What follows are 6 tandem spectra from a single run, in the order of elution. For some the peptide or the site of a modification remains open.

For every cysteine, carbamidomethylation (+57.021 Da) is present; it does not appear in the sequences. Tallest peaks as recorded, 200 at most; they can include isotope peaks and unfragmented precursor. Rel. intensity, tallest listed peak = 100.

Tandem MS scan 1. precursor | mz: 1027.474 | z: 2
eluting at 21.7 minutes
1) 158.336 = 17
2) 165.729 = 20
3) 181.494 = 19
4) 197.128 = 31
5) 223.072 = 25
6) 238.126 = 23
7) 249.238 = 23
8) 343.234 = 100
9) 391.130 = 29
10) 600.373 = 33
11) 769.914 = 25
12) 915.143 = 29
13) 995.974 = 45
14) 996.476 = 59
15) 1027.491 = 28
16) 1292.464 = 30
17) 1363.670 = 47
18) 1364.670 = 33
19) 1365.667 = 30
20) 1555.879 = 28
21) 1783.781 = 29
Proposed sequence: M[Oxidation]DQN[Deamidated]GKYELNEDEKPVK
Assignment confidence: 65%
Assignments:
  343.234 y3
  391.130 b3
  600.373 y5
  1363.670 y11
  1364.670 y11 M+1
  1365.667 y11 M+2

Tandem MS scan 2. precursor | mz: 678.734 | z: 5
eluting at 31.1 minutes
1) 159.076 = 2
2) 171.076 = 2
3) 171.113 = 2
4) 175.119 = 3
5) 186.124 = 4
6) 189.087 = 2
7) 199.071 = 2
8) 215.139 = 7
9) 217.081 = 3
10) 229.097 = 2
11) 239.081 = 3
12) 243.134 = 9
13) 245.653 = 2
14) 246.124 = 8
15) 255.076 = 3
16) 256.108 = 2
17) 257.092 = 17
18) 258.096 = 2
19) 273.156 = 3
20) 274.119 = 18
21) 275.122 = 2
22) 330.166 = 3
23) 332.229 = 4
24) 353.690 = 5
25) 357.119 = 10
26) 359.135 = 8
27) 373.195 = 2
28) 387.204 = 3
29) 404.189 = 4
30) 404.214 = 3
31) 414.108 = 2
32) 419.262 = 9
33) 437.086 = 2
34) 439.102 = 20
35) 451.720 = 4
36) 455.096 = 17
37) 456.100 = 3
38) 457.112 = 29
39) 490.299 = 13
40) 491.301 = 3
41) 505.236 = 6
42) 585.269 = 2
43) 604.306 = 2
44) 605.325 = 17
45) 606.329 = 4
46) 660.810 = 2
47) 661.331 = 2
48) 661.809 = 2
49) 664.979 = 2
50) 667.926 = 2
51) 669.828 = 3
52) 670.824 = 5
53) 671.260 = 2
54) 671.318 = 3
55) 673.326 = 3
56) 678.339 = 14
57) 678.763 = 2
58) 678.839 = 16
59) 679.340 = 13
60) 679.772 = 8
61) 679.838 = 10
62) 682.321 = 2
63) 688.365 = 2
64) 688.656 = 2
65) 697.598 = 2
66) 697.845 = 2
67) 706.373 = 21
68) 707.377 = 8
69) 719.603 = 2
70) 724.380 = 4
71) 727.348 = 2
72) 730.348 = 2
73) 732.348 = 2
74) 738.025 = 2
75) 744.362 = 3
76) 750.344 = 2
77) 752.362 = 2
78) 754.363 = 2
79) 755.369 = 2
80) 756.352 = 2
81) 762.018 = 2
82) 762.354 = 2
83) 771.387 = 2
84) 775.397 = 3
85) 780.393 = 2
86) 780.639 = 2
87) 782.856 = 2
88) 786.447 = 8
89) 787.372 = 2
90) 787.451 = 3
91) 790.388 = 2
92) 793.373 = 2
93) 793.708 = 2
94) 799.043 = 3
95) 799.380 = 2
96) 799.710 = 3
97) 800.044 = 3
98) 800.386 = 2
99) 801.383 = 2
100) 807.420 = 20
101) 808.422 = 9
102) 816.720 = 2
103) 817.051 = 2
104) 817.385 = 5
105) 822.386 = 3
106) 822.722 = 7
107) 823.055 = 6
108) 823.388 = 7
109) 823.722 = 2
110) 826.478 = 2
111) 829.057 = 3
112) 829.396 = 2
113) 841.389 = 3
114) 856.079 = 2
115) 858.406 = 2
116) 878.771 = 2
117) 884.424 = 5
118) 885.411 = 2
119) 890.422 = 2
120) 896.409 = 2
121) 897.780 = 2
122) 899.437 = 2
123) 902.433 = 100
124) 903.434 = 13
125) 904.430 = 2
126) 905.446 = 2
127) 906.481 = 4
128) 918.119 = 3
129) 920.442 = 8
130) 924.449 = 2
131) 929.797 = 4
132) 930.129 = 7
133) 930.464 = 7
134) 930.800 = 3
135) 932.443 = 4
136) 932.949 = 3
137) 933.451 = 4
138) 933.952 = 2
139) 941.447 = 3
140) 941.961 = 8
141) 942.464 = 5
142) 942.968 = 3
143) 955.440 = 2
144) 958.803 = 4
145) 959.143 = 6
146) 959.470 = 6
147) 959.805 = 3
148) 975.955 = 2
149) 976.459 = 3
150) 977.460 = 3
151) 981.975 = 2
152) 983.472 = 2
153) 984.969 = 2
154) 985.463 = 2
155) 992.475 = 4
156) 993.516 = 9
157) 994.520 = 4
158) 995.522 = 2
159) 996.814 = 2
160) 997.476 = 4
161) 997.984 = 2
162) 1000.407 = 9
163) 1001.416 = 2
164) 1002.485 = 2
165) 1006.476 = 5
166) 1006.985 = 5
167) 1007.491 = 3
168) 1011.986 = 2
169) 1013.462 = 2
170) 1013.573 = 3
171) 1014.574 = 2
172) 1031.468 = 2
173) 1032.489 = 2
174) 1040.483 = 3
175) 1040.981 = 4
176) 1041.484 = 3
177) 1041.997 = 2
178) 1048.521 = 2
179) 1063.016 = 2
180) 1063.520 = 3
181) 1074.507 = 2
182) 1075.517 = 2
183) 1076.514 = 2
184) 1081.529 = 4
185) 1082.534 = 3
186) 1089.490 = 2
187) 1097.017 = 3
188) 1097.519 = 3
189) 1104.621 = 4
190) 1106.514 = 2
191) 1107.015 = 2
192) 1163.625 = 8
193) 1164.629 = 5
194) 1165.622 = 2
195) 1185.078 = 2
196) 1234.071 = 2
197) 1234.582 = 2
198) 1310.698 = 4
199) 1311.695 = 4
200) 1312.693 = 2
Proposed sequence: AW[Oxidation]LESPGHKENIEGNYTHFGISVTTDASGKK
Assignment confidence: 75%
Assignments:
  245.653 y5++
  246.124 a2
  256.108 b2-H2O
  273.156 internal SGK
  274.119 b2
  275.122 b2 M+1
  330.166 internal LES
  332.229 y3
  353.690 y7++
  387.204 b3
  404.214 y8++
  419.262 y4
  490.299 y5
  491.301 y5 M+1
  585.269 b5-H2O
  605.325 y6
  606.329 y6 M+1
  682.321 b6-H2O
  688.365 y7-H2O
  706.373 y7
  707.377 y7 M+1
  724.380 y14++
  754.363 b13++
  762.018 b20+++
  762.354 b20+++ M+1
  790.388 y8-NH3
  807.420 y8
  808.422 y8 M+1
  906.481 y9
  929.797 y26+++
  930.129 y26+++ M+1
  930.464 y26+++ M+2
  930.800 y26+++ M+3
  933.451 y18-NH3++
  933.952 y18-NH3++ M+1
  941.961 y18++
  942.464 y18++ M+1
  942.968 y18++ M+2
  958.803 y27+++
  959.143 y27+++ M+1
  959.470 y27+++ M+2
  959.805 y27+++ M+3
  993.516 y10
  994.520 y10 M+1
  995.522 y10 M+2
  997.476 y19-H2O++
  997.984 y19-H2O++ M+1
  1031.468 b18-H2O++
  1040.483 b18++
  1040.981 b18++ M+1
  1041.484 b18++ M+2
  1163.625 y12
  1164.629 y12 M+1
  1234.071 b22-NH3++
  1234.582 b22-NH3++ M+1
  1310.698 y13
  1311.695 y13 M+1
  1312.693 y13 M+2

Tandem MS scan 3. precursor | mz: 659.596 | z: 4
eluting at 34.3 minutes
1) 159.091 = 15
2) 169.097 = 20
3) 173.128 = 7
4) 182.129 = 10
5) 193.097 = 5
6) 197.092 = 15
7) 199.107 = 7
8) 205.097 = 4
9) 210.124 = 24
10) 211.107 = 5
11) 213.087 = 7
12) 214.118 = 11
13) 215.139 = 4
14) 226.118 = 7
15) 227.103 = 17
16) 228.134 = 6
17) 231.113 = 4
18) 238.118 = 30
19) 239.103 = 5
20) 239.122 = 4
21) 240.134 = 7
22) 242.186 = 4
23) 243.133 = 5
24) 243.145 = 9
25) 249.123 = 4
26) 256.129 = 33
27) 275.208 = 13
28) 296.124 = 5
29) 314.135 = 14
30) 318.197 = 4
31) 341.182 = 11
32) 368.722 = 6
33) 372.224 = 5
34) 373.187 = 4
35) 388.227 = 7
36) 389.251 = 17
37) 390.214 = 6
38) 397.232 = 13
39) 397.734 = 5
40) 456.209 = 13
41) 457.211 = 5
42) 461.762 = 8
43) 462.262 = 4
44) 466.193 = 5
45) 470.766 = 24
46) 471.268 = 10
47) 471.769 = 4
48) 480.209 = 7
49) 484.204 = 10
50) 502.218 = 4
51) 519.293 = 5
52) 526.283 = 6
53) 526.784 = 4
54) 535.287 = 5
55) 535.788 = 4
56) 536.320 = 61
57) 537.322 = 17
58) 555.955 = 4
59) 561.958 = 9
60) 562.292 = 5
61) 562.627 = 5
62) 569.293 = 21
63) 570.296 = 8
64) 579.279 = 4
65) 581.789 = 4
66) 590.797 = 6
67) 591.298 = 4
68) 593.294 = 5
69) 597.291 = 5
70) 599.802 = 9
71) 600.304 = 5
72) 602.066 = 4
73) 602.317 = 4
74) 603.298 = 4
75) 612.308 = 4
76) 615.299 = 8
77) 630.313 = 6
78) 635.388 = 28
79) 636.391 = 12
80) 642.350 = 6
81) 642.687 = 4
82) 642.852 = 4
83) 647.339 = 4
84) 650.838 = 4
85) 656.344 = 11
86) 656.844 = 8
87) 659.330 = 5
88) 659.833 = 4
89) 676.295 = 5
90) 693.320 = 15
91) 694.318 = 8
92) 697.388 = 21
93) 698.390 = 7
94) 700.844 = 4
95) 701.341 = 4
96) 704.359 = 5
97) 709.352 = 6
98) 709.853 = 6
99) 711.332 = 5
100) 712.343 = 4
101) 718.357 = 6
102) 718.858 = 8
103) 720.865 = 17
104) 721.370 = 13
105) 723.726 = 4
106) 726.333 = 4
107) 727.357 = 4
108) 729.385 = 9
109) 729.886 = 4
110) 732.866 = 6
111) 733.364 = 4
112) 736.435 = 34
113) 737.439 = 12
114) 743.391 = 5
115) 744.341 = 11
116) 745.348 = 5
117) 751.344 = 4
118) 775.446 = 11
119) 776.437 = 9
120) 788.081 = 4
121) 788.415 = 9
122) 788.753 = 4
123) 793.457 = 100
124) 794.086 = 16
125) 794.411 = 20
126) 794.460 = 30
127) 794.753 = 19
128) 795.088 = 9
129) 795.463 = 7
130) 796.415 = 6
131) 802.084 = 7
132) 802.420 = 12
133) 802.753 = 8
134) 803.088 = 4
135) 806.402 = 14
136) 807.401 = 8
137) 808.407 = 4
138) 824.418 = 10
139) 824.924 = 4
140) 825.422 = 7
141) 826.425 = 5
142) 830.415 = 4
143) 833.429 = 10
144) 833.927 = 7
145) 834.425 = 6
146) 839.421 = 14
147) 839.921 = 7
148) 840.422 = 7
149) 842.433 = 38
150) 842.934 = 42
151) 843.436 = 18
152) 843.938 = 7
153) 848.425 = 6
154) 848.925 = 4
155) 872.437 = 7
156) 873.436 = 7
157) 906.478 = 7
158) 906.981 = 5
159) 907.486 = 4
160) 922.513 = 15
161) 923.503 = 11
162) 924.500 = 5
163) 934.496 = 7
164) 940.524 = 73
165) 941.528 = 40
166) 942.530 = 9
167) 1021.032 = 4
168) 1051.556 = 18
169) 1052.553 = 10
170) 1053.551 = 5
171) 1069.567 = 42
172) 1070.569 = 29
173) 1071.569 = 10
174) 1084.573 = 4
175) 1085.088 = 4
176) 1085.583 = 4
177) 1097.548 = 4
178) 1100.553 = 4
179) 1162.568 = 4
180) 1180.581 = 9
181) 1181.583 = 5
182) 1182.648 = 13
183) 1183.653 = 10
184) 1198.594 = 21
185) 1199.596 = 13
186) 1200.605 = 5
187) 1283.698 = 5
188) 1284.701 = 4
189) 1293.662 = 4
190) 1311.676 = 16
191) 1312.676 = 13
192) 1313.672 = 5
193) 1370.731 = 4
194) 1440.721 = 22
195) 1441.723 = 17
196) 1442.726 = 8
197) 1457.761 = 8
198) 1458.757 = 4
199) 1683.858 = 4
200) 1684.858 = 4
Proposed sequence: [Acetyl]-VNPDKDLKPESSTLEFGTVFNKK
Assignment confidence: 85%
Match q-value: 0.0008 | Protein: PKD domain containing protein (Fjoh_1410, A5FK25)
Assignments:
  199.107 internal PE-CO
  205.097 internal FG
  213.087 internal PD
  215.139 internal TL
  227.103 internal PE
  228.134 a2
  238.118 b2-H2O
  239.103 b2-NH3
  239.122 b2-H2O M+1
  242.186 internal LK
  243.133 internal LE
  243.145 internal NK
  256.129 b2
  275.208 y2
  296.124 internal PES-H2O
  314.135 internal PES
  318.197 y5++
  341.182 internal PDK
  368.722 y6++
  372.224 y3-NH3
  388.227 y7-H2O++
  389.251 y3
  390.214 internal FNK
  397.232 y7++
  397.734 y7++ M+1
  456.209 internal PDKD
  457.211 internal PDKD M+1
  461.762 y8-H2O++
  462.262 y8-H2O++ M+1
  470.766 y8++
  471.268 y8++ M+1
  471.769 y8++ M+2
  502.218 internal PESST
  519.293 y4-NH3
  526.283 y9-H2O++
  526.784 y9-H2O++ M+1
  535.287 y9++
  535.788 y9++ M+1
  536.320 y4
  537.322 y4 M+1
  561.958 y15+++
  562.292 y15+++ M+1
  562.627 y15+++ M+2
  569.293 internal PDKDL
  570.296 internal PDKDL M+1
  579.279 b5-NH3
  615.299 internal PESSTL
  635.388 y5
  636.391 y5 M+1
  642.350 y11++
  642.852 y11++ M+1
  693.320 b6-H2O
  694.318 b6-H2O M+1
  697.388 internal PDKDLK
  698.390 internal PDKDLK M+1
  711.332 b6
  718.357 b13-H2O++
  718.858 b13-H2O++ M+1
  720.865 y13-NH3++
  721.370 y13-NH3++ M+1
  727.357 b13++
  729.385 y13++
  729.886 y13++ M+1
  736.435 y6
  737.439 y6 M+1
  775.446 y7-H2O
  776.437 y7-NH3
  793.457 y7
  794.086 y21+++
  794.460 y7 M+1
  795.463 y7 M+2
  796.415 a7
  806.402 b7-H2O
  807.401 b7-H2O M+1
  808.407 b7-H2O M+2
  824.418 b7
  825.422 b7 M+1
  826.425 b7 M+2
  833.429 y15-H2O++
  833.927 y15-H2O++ M+1
  834.425 y15-H2O++ M+2
  839.421 b15-H2O++
  839.921 b15-H2O++ M+1
  840.422 b15-H2O++ M+2
  842.433 y15++
  842.934 y15++ M+1
  843.436 y15++ M+2
  843.938 y15++ M+3
  848.425 b15++
  848.925 b15++ M+1
  906.478 y16++
  906.981 y16++ M+1
  907.486 y16++ M+2
  922.513 y8-H2O
  923.503 y8-NH3
  924.500 y8-NH3 M+1
  934.496 b8-H2O
  940.524 y8
  941.528 y8 M+1
  942.530 y8 M+2
  1051.556 y9-H2O
  1052.553 y9-H2O M+1
  1053.551 y9-H2O M+2
  1069.567 y9
  1070.569 y9 M+1
  1071.569 y9 M+2
  1182.648 y10
  1183.653 y10 M+1
  1283.698 y11
  1284.701 y11 M+1
  1370.731 y12
  1457.761 y13
  1458.757 y13 M+1
  1683.858 y15
  1684.858 y15 M+1

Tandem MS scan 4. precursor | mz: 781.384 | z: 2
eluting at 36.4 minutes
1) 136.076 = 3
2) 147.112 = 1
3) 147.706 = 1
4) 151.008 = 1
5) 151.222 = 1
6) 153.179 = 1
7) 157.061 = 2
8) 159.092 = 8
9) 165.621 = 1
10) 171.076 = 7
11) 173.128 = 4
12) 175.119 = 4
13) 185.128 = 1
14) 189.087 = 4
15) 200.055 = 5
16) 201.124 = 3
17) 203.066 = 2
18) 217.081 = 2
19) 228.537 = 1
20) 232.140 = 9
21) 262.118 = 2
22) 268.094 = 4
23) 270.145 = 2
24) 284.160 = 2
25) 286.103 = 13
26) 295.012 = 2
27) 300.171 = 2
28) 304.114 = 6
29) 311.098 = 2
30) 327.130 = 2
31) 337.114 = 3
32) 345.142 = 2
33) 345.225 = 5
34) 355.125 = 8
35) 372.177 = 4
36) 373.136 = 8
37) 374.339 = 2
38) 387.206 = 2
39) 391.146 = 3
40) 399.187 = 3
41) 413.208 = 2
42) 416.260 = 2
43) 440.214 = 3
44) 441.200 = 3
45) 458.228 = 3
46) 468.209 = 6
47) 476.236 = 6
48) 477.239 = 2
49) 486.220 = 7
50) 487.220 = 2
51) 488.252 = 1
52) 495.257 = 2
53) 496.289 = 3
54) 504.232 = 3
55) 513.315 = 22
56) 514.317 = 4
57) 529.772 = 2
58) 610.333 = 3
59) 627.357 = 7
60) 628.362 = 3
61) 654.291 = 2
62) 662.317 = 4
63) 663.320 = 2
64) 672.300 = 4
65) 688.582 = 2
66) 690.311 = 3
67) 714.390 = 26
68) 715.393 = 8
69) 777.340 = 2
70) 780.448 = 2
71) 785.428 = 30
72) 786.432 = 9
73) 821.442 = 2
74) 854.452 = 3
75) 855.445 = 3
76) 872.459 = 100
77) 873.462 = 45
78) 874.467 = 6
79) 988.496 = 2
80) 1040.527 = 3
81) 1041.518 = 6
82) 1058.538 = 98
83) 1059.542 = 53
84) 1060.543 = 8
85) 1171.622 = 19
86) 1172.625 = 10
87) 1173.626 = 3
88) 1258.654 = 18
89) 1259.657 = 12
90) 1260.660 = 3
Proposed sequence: SN[Deamidated]TSLWSASNPALGR
Assignment confidence: 98%
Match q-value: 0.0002 | Protein: Uncharacterized protein (Fjoh_0601, A5FMD1)
Assignments:
  159.092 imm. W
  171.076 internal TS-H2O
  173.128 internal SL-CO
  175.119 y1
  185.128 internal AL
  189.087 internal TS
  201.124 internal SL
  203.066 b2
  217.081 internal N[Deamidated]T
  232.140 y2
  286.103 b3-H2O
  300.171 internal LW
  304.114 b3
  345.225 y3
  373.136 b4-H2O
  387.206 internal SLW
  391.146 b4
  416.260 y4
  476.236 a5
  477.239 a5 M+1
  486.220 b5-H2O
  487.220 b5-H2O M+1
  488.252 internal TSLW
  496.289 y5-NH3
  504.232 b5
  513.315 y5
  514.317 y5 M+1
  529.772 y10++
  610.333 y6-NH3
  627.357 y6
  628.362 y6 M+1
  662.317 a6
  663.320 a6 M+1
  672.300 b6-H2O
  690.311 b6
  714.390 y7
  715.393 y7 M+1
  777.340 b7
  785.428 y8
  786.432 y8 M+1
  854.452 y9-H2O
  872.459 y9
  873.462 y9 M+1
  874.467 y9 M+2
  1040.527 y10-H2O
  1041.518 y10-NH3
  1058.538 y10
  1059.542 y10 M+1
  1060.543 y10 M+2
  1171.622 y11
  1172.625 y11 M+1
  1173.626 y11 M+2
  1258.654 y12
  1259.657 y12 M+1
  1260.660 y12 M+2

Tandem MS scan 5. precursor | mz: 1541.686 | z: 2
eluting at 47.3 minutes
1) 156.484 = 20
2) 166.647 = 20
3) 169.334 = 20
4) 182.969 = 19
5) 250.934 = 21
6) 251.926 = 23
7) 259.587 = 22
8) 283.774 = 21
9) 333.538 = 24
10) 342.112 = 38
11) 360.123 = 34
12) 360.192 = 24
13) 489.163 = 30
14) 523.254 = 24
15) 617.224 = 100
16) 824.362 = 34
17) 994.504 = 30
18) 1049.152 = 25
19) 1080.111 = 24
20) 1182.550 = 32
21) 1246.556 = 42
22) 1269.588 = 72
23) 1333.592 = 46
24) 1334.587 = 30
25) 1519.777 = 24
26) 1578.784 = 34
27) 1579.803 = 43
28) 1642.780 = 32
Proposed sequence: [Acetyl]-EGMEQPVYYWDPVISPSGM[Oxidation]TFYTGNR
Assignment confidence: 35%
Assignments:
  342.112 b3-H2O
  360.123 b3
  360.192 internal PVY
  489.163 b4
  523.254 internal PVYY
  617.224 b5
  824.362 internal PVYYWD
  1182.550 y11-CH4SO
  1246.556 y11
  1269.588 y12-CH4SO
  1333.592 y12
  1334.587 y12 M+1
  1578.784 y15-CH4SO
  1642.780 y15

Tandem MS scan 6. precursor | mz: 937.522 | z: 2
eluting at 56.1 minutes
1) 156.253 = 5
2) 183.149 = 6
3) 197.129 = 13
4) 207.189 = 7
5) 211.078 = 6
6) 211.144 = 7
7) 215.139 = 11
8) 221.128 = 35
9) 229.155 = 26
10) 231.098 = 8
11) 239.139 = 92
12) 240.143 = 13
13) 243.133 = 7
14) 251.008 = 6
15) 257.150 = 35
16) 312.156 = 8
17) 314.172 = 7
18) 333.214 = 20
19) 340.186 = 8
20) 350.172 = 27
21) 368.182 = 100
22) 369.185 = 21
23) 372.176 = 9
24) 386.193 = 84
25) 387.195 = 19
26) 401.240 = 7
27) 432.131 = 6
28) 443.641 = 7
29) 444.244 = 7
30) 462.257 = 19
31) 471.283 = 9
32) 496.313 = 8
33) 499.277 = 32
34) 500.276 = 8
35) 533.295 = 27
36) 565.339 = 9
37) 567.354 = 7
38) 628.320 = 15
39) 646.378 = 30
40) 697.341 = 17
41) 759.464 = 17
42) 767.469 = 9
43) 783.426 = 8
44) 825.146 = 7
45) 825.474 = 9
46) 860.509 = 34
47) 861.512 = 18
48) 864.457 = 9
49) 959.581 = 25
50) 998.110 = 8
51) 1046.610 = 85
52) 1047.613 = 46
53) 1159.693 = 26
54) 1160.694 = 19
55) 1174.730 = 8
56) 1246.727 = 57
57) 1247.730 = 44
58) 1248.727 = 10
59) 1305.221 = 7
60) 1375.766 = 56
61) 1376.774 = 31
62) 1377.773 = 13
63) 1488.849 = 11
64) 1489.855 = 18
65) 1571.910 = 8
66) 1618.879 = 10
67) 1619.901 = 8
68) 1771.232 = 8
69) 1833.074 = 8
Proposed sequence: [Acetyl]-LTEIESLSVTLLAESVK
Assignment confidence: 85%
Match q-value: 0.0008 | Protein: Lipid/polyisoprenoid-binding YceI-like domain-containing protein (Fjoh_1780, A5FJ04)
Assignments:
  197.129 internal TL-H2O
  215.139 internal TL
  229.155 a2
  231.098 internal TE
  239.139 b2-H2O
  240.143 b2-H2O M+1
  243.133 internal EI
  257.150 b2
  314.172 internal LAE
  333.214 y3
  368.182 b3-H2O
  369.185 b3-H2O M+1
  372.176 internal EIE
  386.193 b3
  387.195 b3 M+1
  401.240 internal LSVT
  444.244 y4-H2O
  462.257 y4
  471.283 y9-H2O++
  499.277 b4
  500.276 b4 M+1
  533.295 y5
  628.320 b5
  646.378 y6
  697.341 b6-H2O
  759.464 y7
  860.509 y8
  861.512 y8 M+1
  959.581 y9
  1046.610 y10
  1047.613 y10 M+1
  1159.693 y11
  1160.694 y11 M+1
  1246.727 y12
  1247.730 y12 M+1
  1248.727 y12 M+2
  1375.766 y13
  1376.774 y13 M+1
  1377.773 y13 M+2
  1488.849 y14
  1489.855 y14 M+1

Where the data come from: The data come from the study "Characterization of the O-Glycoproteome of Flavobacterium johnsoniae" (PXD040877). The sample originates from Flavobacterium johnsoniae UW101. The sample: strain: UW101; extract: SDS-PAGE gel bands, trypsin digest. The proteins had been digested by trypsin. Acquisition was done on Orbitrap Fusion Lumos.